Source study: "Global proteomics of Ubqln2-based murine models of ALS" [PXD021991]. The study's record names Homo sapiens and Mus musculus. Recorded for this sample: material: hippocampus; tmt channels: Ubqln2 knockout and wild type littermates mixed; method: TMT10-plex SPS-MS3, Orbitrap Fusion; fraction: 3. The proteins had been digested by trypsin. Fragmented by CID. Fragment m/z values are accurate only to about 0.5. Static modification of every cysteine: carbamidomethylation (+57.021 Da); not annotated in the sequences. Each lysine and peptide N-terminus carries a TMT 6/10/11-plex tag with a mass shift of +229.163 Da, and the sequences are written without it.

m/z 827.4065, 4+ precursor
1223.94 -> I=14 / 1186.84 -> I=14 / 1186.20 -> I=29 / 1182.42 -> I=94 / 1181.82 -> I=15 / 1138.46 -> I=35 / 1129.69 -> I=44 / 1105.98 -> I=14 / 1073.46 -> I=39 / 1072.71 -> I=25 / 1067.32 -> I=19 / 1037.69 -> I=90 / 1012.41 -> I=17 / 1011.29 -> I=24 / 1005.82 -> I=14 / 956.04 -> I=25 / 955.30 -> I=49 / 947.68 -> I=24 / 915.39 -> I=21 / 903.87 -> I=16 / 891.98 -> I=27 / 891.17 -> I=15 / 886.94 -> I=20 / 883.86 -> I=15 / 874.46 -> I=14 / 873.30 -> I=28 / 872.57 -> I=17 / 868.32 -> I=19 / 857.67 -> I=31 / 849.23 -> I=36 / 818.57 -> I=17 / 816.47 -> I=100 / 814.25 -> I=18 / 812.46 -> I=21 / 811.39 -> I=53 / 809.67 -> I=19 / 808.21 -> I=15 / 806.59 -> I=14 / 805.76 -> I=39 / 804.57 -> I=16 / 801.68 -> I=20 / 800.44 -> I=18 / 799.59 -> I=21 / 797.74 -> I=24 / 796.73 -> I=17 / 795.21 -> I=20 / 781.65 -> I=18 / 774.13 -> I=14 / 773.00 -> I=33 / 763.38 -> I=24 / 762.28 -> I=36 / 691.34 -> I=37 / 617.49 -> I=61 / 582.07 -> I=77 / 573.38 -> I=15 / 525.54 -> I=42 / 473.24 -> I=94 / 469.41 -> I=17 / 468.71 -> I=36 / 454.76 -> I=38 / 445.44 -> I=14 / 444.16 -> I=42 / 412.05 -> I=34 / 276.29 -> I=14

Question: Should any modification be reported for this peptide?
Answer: Yes. Mods: oxidation on M12.

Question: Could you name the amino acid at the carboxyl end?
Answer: Arginine (R).

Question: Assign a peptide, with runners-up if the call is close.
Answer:
#1 VDAHGNILLAPM(+15.99)DVHNEMNEVAGSVGDTR | high, 85%
#2 VDAHGNILLAPMDVHNEM(+15.99)NEVAGSVGDTR | very low, 10%
Positional isomers that this scan does not fully resolve.

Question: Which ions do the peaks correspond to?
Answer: y19²⁺ 1037.69; b9²⁺ 582.07; b10²⁺ 617.49; y27³⁺ 955.30; y21²⁺ 1129.69; b2 444.16; b8²⁺ 525.54; y20²⁺ 1073.46; y7 691.34; b7²⁺ 468.71; y8 762.28; b21³⁺ 849.23; b6²⁺ 412.05; b19³⁺ 773.00; y16²⁺ 857.67; y22²⁺ 1186.20; b23³⁺ 891.98; b27³⁺ 1011.29; y17²⁺ or b15²⁺ 915.39; y15²⁺ 808.21; y2 276.29; b20²⁺ 1223.94